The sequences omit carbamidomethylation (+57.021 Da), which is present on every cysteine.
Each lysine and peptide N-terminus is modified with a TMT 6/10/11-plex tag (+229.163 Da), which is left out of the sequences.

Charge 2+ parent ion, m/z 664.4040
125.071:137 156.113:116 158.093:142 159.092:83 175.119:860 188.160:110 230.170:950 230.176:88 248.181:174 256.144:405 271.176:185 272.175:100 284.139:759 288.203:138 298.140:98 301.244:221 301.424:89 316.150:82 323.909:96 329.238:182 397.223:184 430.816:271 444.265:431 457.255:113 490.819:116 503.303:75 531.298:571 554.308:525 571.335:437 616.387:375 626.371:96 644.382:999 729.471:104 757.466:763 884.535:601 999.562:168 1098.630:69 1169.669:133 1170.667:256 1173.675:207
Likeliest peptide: VDSLIPWIR
Estimated probability: 0.99
Formula: C60[13C]4H103N14[15N]O15 | Precursor mass error: +5.4 ppm | Bond coverage: 7 of 8 | From protein: Microtubule-actin cross-linking factor 1, isoforms 1/2/3/4 (Macf1, Q9QXZ0) | Position in protein: 323-331 | Neutral mass: 1326.793 Da | Order taken from the database: P6-W7
Fragment assignments: {"y1-17": 158.093, "immonium W": 159.092, "y1": 175.119, "intact tag": 230.170, "internal PW-28": 256.144, "y2-17": 271.176, "internal PW": 284.139, "y2": 288.203, "internal DSL-18": 298.140, "a1": 301.244, "internal DSL": 316.150, "b1": 329.238, "internal IPW": 397.223, "b2": 444.265, "y3-17": 457.255, "a3": 503.303, "b3": 531.298, "y4-17": 554.308, "y4": 571.335, "a4": 616.387, "b4-18": 626.371, "b4": 644.382, "a5": 729.471, "b5": 757.466, "y7": 884.535, "y8": 999.562}

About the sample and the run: The biological material was derived from Mus musculus. Enzyme used for proteolysis: trypsin. Fragmentation by HCD; spectra measured on Q Exactive HF.